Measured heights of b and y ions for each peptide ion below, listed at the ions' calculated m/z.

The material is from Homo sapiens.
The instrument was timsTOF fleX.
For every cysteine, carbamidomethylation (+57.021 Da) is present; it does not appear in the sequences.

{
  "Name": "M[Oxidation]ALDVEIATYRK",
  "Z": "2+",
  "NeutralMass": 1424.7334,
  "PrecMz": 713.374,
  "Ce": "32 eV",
  "mz_values": [332.164, 447.191, 466.277, 546.259, 567.325, 638.362, 675.302, 751.446, 788.386, 880.489, 979.557, 1094.584, 1207.668],
  "intensity_values": [25, 40, 37, 37, 51, 63, 67, 100, 26, 40, 37, 55, 23],
  "ann": ["b3", "b4", "y3", "b5", "y4", "y5", "b6", "y6", "b7", "y7", "y8", "y9", "y10"]
}

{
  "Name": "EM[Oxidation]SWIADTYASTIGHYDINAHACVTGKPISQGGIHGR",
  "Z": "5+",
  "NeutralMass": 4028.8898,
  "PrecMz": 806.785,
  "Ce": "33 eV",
  "mz_values": [364.117, 369.199, 511.281, 539.305, 550.197, 596.326, 603.839, 663.281, 734.318, 783.912, 811.417, 840.372, 849.345, 924.501, 1021.554, 1206.670, 1273.127],
  "intensity_values": [32, 54, 100, 72, 47, 46, 81, 49, 61, 80, 87, 80, 85, 51, 11, 46, 67],
  "ann": ["b3", "y3", "y10^2", "y5", "b4", "y6", "y12^2", "b5", "b6", "y15^2", "y8", "b15^2", "b7", "y9", "y10", "y12", "y24^2"]
}

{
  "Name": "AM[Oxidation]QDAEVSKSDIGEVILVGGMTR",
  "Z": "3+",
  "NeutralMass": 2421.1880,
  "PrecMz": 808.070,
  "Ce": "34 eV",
  "mz_values": [276.167, 347.138, 367.205, 423.747, 462.165, 464.229, 473.281, 521.250, 532.240, 533.202, 589.753, 620.318, 646.295, 662.245, 674.806, 733.403, 739.327, 761.313, 787.932, 788.862, 831.448, 845.404, 846.487, 848.345, 880.982, 901.946, 945.504, 945.555, 951.480, 976.440, 979.991, 981.022, 1038.536, 1063.472, 1074.022, 1074.598, 1102.565, 1124.545, 1131.619, 1178.499, 1291.583, 1348.605, 1477.647],
  "intensity_values": [42, 39, 33, 30, 26, 26, 35, 78, 23, 22, 38, 95, 14, 23, 38, 49, 100, 30, 16, 46, 20, 41, 46, 21, 30, 44, 19, 37, 24, 6, 9, 19, 38, 26, 4, 4, 26, 19, 27, 25, 8, 13, 19],
  "ann": ["y2", "b3", "y7^2", "y8^2", "b4", "y4", "y9^2", "y5", "b10^2", "b5", "b11^2", "y6", "b12^2", "b6", "b13^2", "y7", "b14^2", "b7", "y15^2", "b15^2", "y16^2", "b16^2", "y8", "b8", "y17^2", "b17^2", "y18^2", "y9", "b18^2", "b9", "b19^2", "y19^2", "y20^2", "b10", "b21^2", "y10", "y21^2", "b22^2", "y11", "b11", "b12", "b13", "b14"]
}

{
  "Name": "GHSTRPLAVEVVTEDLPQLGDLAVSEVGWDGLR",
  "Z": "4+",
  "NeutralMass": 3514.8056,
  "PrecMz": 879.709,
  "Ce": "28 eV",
  "mz_values": [345.224, 460.251, 460.259, 466.235, 509.751, 524.780, 559.285, 574.315, 594.804, 623.849, 646.331, 651.346, 674.373, 703.352, 708.859, 737.370, 738.894, 793.912, 796.407, 802.421, 852.949, 906.468, 931.463, 963.010, 965.505, 1018.495, 1020.523, 1022.047, 1048.553, 1050.558, 1085.045, 1108.071, 1117.564, 1135.569, 1185.103, 1188.601, 1200.132, 1249.666, 1416.712, 1435.748, 1473.733],
  "intensity_values": [31, 66, 43, 63, 57, 37, 18, 50, 75, 77, 69, 59, 46, 76, 38, 49, 51, 63, 37, 90, 89, 76, 58, 51, 41, 52, 69, 100, 47, 7, 24, 22, 20, 33, 30, 39, 33, 17, 33, 60, 37],
  "ann": ["y3", "y4", "b9^2", "y8^2", "y9^2", "b10^2", "y10^2", "b11^2", "y11^2", "b12^2", "y5", "y12^2", "b13^2", "y6", "y13^2", "y14^2", "b14^2", "y15^2", "b15^2", "y7", "b16^2", "y17^2", "y8", "y18^2", "b18^2", "y9", "y19^2", "b19^2", "b10", "b20^2", "y20^2", "b21^2", "y10", "y21^2", "y22^2", "y11", "b23^2", "b24^2", "y13", "b28^2", "y14"]
}